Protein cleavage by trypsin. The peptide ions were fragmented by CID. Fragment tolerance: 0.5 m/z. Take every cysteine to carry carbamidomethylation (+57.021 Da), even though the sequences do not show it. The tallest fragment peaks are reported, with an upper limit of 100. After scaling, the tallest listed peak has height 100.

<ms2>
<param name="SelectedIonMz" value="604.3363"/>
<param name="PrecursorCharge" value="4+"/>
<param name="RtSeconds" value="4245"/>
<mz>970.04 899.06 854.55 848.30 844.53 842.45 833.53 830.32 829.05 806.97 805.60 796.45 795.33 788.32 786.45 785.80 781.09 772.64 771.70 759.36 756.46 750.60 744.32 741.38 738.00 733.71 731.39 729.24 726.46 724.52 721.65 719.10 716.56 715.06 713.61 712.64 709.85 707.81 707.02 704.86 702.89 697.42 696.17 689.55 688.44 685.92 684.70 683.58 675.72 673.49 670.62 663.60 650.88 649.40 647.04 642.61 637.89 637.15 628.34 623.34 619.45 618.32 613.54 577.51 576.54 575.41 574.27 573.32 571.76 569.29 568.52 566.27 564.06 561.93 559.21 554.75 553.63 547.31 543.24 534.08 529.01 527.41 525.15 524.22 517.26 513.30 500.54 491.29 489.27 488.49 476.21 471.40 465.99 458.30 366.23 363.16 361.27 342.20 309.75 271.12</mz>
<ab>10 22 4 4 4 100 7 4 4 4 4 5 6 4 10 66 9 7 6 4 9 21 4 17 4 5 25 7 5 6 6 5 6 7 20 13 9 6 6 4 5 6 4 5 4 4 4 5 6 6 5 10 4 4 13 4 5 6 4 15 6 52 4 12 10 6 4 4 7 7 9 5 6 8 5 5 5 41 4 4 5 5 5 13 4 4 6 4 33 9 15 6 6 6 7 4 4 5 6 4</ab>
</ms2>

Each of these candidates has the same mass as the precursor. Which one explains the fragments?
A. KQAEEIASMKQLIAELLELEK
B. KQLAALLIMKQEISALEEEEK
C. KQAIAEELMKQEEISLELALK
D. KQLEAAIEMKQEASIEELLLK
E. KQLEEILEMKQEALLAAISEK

Answer E: KQLEEILEMKQEALLAAISEK.

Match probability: 99%
Peak labels:
m/z 842.45: b14++
m/z 785.80: b13++
m/z 618.32: y6+
m/z 547.31: y5+
m/z 731.39: y7+
m/z 899.06: b15++
m/z 750.60: b12++
m/z 741.38: b6+
m/z 476.21: y4+
m/z 623.34: b16+++
m/z 647.04: b17+++
m/z 970.04: b17++
m/z 781.09: y14++
m/z 619.45: y6+ isotope
m/z 342.20: a3+
m/z 628.34: b5+
m/z 363.16: y3+
m/z 844.53: y8+
m/z 854.55: b7+